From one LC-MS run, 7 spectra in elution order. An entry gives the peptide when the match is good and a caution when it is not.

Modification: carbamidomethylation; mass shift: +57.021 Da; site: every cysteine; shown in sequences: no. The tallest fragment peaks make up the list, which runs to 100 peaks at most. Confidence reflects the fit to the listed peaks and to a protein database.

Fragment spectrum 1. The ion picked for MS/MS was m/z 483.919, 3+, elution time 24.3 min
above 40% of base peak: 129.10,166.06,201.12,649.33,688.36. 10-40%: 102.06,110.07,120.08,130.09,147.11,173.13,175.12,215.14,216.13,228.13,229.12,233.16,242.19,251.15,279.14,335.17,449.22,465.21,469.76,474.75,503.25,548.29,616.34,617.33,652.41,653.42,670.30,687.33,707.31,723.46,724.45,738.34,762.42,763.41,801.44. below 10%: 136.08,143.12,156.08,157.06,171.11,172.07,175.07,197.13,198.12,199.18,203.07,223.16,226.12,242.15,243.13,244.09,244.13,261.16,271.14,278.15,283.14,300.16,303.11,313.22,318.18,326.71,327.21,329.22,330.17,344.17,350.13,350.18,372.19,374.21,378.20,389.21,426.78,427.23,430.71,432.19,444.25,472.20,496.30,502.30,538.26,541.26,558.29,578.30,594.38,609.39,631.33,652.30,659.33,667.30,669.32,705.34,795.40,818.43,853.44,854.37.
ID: SKIDNELTVNGMK isolated at M+1, 99%
Theoretical neutral mass: 1447.7341 Da | Matched intensity: 35% | From protein: Apolipophorin (PSYICH_LOCUS3168, A0A9P0CET2) | Protein's organism: Psylliodes chrysocephalus | Observed mass: 1448.735 Da (M+1 peak)
Identified fragments:
* 102.06 = immonium E
* 129.10 = y1-H2O
* 130.09 = y1-NH3
* 147.11 = y1
* 198.12 = b2-H2O
* 216.13 = b2
* 271.14 = internal VNG
* 278.15 = y2
* 303.11 = internal NGM
* 329.22 = b3
* 335.17 = y3
* 344.17 = b6^2+
* 372.19 = internal TVNG
* 432.19 = y4-NH3
* 449.22 = y4
* 472.20 = internal IDNE
* 503.25 = y9^2+
* 541.26 = b5-NH3
* 548.29 = y5
* 558.29 = b5
* 631.33 = y6-H2O
* 649.33 = y6
* 669.32 = b6-H2O
* 670.30 = b6-NH3
* 687.33 = b6
* 762.42 = y7

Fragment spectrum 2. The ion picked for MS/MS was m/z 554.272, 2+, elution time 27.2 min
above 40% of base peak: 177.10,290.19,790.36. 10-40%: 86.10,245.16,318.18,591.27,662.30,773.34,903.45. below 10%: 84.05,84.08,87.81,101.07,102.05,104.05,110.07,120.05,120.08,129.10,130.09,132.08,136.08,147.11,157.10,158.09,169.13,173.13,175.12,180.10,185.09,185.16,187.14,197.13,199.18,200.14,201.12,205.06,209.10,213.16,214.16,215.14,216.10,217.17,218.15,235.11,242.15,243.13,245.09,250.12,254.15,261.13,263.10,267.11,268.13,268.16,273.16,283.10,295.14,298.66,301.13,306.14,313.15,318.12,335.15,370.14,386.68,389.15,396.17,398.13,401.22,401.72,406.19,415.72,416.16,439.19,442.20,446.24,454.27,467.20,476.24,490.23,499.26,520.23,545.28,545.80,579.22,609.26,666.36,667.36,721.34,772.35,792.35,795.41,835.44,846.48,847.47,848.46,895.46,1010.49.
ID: PSQEPDHVAK, 80%
Observed mass: 1106.529 Da
Identified fragments:
* 84.05 = immonium E-H2O
* 84.08 = immonium K-NH3
* 101.07 = immonium Q
* 102.05 = immonium E
* 110.07 = immonium H
* 129.10 = y1-H2O
* 130.09 = y1-NH3
* 147.11 = y1
* 157.10 = a2
* 185.09 = b2
* 200.14 = y2-H2O
* 201.12 = y2-NH3
* 218.15 = y2
* 295.14 = b3-H2O
* 313.15 = b3
* 396.17 = b7^2+
* 442.20 = b4
* 454.27 = y4
* 666.36 = y6
* 795.41 = y7
* 1010.49 = y9

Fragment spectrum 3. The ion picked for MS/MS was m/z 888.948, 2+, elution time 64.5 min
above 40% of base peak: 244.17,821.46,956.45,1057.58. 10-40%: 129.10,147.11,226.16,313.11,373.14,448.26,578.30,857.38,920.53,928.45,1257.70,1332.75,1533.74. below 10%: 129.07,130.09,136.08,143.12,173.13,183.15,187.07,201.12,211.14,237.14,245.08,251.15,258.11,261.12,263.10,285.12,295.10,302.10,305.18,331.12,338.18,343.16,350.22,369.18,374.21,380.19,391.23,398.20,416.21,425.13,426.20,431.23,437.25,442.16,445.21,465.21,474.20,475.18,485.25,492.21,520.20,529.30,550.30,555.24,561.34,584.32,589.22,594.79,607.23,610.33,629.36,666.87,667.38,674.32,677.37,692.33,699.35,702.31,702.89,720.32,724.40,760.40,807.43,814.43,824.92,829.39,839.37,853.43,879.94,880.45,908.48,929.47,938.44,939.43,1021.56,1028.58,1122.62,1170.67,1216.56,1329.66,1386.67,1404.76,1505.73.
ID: AGEDFSIHVPYIGFPK, 99%
Theoretical neutral mass: 1775.8883 Da | Matched intensity: 77% | From protein: non-specific serine/threonine protein kinase (PSYICH_LOCUS4557, A0A9P0CR31) | Protein's organism: Psylliodes chrysocephalus | Observed mass: 1775.881 Da
Identified fragments:
* 129.07 = b2
* 129.10 = y1-H2O
* 130.09 = y1-NH3
* 136.08 = immonium Y
* 147.11 = y1
* 173.13 = internal SI-CO
* 187.07 = internal GE
* 201.12 = internal SI
* 226.16 = y2-H2O
* 237.14 = internal HV
* 244.17 = y2
* 245.08 = internal ED
* 251.15 = internal IH
* 258.11 = b3
* 261.12 = internal PY
* 263.10 = internal DF
* 302.10 = internal GED
* 338.18 = internal SIH
* 350.22 = internal IHV
* 373.14 = b4
* 374.21 = y3-NH3
* 391.23 = y3
* 431.23 = y4-NH3
* 448.26 = y4
* 485.25 = internal FSIH
* 492.21 = a5
* 520.20 = b5
* 529.30 = y9^2+
* 561.34 = y5
* 578.30 = internal PYIGF
* 589.22 = b6-H2O
* 607.23 = b6
* 629.36 = y11^2+
* 692.33 = a7
* 702.31 = b7-H2O
* 702.89 = y12^2+
* 720.32 = b7
* 724.40 = y6
* 760.40 = y13^2+
* 821.46 = y7
* 824.92 = y14^2+
* 829.39 = a8
* 839.37 = b8-H2O
* 853.43 = y15^2+
* 857.38 = b8
* 879.94 = precursor-H2O^2+
* 920.53 = y8
* 928.45 = a9
* 938.44 = b9-H2O
* 956.45 = b9
* 1057.58 = y9
* 1170.67 = y10
* 1216.56 = b11
* 1257.70 = y11
* 1329.66 = b12
* 1386.67 = b13
* 1404.76 = y12
* 1533.74 = b14

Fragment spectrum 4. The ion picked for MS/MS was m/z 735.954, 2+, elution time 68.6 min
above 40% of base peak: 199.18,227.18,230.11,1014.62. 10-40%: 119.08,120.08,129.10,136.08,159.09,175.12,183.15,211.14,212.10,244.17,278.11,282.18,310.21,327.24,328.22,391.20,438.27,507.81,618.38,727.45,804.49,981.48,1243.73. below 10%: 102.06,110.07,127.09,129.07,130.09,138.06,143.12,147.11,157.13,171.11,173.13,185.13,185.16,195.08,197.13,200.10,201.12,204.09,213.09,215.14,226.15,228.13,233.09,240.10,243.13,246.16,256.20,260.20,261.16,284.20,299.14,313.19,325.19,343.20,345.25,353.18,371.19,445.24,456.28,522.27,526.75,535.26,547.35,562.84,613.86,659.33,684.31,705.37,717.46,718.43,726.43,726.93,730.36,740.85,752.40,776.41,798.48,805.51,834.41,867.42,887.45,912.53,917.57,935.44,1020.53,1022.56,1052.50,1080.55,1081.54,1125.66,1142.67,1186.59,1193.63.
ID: LLTQPLSVASSLLK isolated at M+1, 99%
Theoretical neutral mass: 1468.8865 Da | Matched intensity: 39% | From protein: Myosin light chain kinase, smooth muscle (PSYICH_LOCUS3362, A0A9P0G9M1) | Protein's organism: Psylliodes chrysocephalus | Observed mass: 1469.893 Da (M+1 peak)
Identified fragments:
* 129.10 = y1-H2O
* 130.09 = y1-NH3
* 147.11 = y1
* 199.18 = a2
* 227.18 = b2
* 260.20 = y2
* 310.21 = b3-H2O
* 325.19 = internal LTQ-H2O
* 328.22 = b3
* 343.20 = internal LTQ
* 438.27 = b4-H2O
* 456.28 = b4
* 507.81 = y10^2+
* 547.35 = y5
* 562.84 = y11-H2O^2+
* 613.86 = y12-NH3^2+
* 618.38 = y6
* 717.46 = y7
* 726.93 = precursor-NH3^2+
* 804.49 = y8
* 917.57 = y9
* 1014.62 = y10
* 1125.66 = y11-NH3
* 1142.67 = y11
* 1243.73 = y12

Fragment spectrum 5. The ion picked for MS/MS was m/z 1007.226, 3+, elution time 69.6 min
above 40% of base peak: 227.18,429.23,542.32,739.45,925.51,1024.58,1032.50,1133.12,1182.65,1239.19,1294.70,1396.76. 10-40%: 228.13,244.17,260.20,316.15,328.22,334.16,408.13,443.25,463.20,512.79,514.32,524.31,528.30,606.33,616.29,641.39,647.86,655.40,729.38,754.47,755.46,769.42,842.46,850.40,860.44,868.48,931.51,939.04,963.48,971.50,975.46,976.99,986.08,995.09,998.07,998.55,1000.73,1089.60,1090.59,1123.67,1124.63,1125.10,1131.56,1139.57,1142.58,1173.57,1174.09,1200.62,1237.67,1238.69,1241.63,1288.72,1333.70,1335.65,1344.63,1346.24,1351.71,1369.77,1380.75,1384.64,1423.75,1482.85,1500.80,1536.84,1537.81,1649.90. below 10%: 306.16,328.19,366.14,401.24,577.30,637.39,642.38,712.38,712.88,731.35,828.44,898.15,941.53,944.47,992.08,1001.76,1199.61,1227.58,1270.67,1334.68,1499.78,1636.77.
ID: LLTDVLVSEGDKVILEGNVVGEPRPEIK isolated at M+1, 99%
Theoretical neutral mass: 3017.6649 Da | Matched intensity: 63% | From protein: Ig-like domain-containing protein (PSYICH_LOCUS13317, A0A9P0D3B4) | Protein's organism: Psylliodes chrysocephalus | Observed mass: 3018.656 Da (M+1 peak)
Identified fragments:
* 227.18 = b2
* 260.20 = y2
* 316.15 = internal TDV
* 328.19 = internal DVL
* 328.22 = b3
* 429.23 = internal LTDV
* 443.25 = b4
* 512.79 = y9^2+
* 514.32 = a5
* 524.31 = b5-H2O
* 542.32 = b5
* 637.39 = b6-H2O
* 642.38 = y5
* 647.86 = y12^2+
* 655.40 = b6
* 712.38 = y13^2+
* 712.88 = y13^2+ isotope
* 739.45 = y6
* 754.47 = b7
* 868.48 = y7
* 925.51 = y8
* 931.51 = y26^3+
* 939.04 = y17^2+
* 998.07 = b19^2+
* 1024.58 = y9
* 1089.60 = y20^2+
* 1123.67 = y10
* 1133.12 = y21^2+
* 1142.58 = b11
* 1182.65 = y22^2+
* 1237.67 = y11
* 1239.19 = y23^2+
* 1270.67 = b12
* 1288.72 = y24^2+
* 1294.70 = y12
* 1346.24 = y25^2+
* 1369.77 = b13
* 1396.76 = y26^2+
* 1423.75 = y13
* 1482.85 = b14
* 1536.84 = y14
* 1649.90 = y15

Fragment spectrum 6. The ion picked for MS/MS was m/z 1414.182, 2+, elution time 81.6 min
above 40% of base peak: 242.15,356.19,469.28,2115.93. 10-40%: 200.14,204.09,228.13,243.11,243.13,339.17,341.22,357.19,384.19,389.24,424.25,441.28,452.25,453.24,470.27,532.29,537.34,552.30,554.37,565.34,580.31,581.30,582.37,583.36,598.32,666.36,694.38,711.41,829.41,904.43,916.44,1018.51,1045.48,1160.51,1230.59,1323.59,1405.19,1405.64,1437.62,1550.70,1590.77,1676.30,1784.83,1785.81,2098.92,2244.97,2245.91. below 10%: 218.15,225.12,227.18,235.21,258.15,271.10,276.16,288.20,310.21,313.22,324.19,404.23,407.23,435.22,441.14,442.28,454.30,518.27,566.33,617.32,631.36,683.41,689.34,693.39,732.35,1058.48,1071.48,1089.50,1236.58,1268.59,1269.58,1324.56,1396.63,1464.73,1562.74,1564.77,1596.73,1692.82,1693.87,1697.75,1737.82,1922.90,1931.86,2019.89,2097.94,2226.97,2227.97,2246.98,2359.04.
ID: LQNLLEPSFSFLNYDESYNYIEK isolated at M+1, 99%
Theoretical neutral mass: 2825.3436 Da | Matched intensity: 56% | From protein: Uncharacterized protein (PSYICH_LOCUS5812, A0A9P0CUI4) | Protein's organism: Psylliodes chrysocephalus | Observed mass: 2826.349 Da (M+1 peak)
Identified fragments:
* 200.14 = internal NL-CO
* 225.12 = b2-NH3
* 227.18 = internal LL
* 228.13 = internal NL
* 242.15 = b2
* 243.11 = internal QN
* 243.13 = internal LE
* 258.15 = y2-H2O
* 276.16 = y2
* 339.17 = b3-NH3
* 341.22 = internal NLL
* 356.19 = b3
* 389.24 = y3
* 441.28 = a4
* 452.25 = b4-NH3
* 469.28 = b4
* 552.30 = y4
* 565.34 = b5-NH3
* 582.37 = b5
* 683.41 = a6
* 693.39 = b6-H2O
* 694.38 = b6-NH3
* 711.41 = b6
* 829.41 = y6
* 916.44 = y7
* 1045.48 = y8
* 1058.48 = y17^2+
* 1160.51 = y9
* 1323.59 = y10
* 1437.62 = y11
* 1550.70 = y12
* 1697.75 = y13
* 1784.83 = y14
* 1931.86 = y15
* 2097.94 = y17-H2O
* 2098.92 = y17-NH3
* 2115.93 = y17
* 2226.97 = y18-H2O
* 2227.97 = y18-NH3
* 2244.97 = y18

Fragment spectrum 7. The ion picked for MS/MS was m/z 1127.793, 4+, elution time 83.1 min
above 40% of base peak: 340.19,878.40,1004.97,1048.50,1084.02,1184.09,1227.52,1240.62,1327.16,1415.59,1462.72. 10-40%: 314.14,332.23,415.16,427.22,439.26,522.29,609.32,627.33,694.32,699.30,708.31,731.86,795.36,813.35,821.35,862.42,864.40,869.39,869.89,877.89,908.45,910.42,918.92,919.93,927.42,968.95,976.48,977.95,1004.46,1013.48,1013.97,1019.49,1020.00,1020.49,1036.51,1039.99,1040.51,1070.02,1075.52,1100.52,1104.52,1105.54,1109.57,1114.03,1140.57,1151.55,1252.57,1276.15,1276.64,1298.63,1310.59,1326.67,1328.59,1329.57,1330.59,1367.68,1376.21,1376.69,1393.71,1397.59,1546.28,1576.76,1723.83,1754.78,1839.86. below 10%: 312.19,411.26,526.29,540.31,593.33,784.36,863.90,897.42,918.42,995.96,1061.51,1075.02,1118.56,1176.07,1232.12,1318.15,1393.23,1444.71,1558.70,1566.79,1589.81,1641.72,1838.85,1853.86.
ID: NDANPATHCFVTSPELVTALSIAGSLDFNPLTDQLTSCDGKK isolated at M+3, 90%
Theoretical neutral mass: 4504.1526 Da | Matched intensity: 79% | Observed mass: 4507.143 Da (M+3 peak)
Identified fragments:
* 312.19 = internal PLT
* 314.14 = internal SPE
* 332.23 = y3
* 340.19 = internal PEL
* 415.16 = b4
* 427.22 = internal SPEL
* 439.26 = internal PELV
* 540.31 = internal PELVT
* 694.32 = y6
* 699.30 = b13-H2O^2+
* 708.31 = b13^2+
* 731.86 = y13^2+
* 795.36 = y7
* 821.35 = b8
* 862.42 = y15^2+
* 869.39 = b16-NH3^2+
* 877.89 = b16^2+
* 878.40 = b16^2+ isotope
* 908.45 = y8
* 918.42 = b17-H2O^2+
* 918.92 = b17-NH3^2+
* 919.93 = y16^2+
* 927.42 = b17^2+
* 968.95 = b18-H2O^2+
* 976.48 = y17^2+
* 977.95 = b18^2+
* 1004.46 = b19-H2O^2+
* 1004.97 = b19-NH3^2+
* 1013.48 = b19^2+
* 1019.49 = y9-NH3
* 1020.00 = y18^2+
* 1020.49 = y18^2+ isotope
* 1036.51 = y9
* 1039.99 = y19-NH3^2+
* 1048.50 = y19^2+
* 1061.51 = b20-NH3^2+
* 1070.02 = b20^2+
* 1075.02 = y20-H2O^2+
* 1075.52 = y20-NH3^2+
* 1084.02 = y20^2+
* 1104.52 = b21-H2O^2+
* 1140.57 = y21^2+
* 1151.55 = y10
* 1184.09 = y22^2+
* 1227.52 = b11
* 1232.12 = y23-NH3^2+
* 1240.62 = y23^2+
* 1252.57 = y11
* 1276.15 = y24^2+
* 1318.15 = y25-NH3^2+
* 1326.67 = y25^2+
* 1327.16 = y25^2+ isotope
* 1328.59 = b12
* 1367.68 = y26-NH3^2+
* 1376.21 = y26^2+
* 1397.59 = b13-H2O
* 1415.59 = b13
* 1444.71 = y13-H2O
* 1462.72 = y13
* 1576.76 = y14
* 1641.72 = b15
* 1723.83 = y15
* 1754.78 = b16
* 1838.85 = y16
* 1839.86 = y16 isotope
* 1853.86 = b17

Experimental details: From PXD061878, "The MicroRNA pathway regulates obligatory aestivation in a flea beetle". Biological source: Psylliodes chrysocephalus. The sample: material: whole body, adult females (pool of 4). Protein digestion was performed with trypsin. Precursors were fragmented using HCD; instrument: Q Exactive.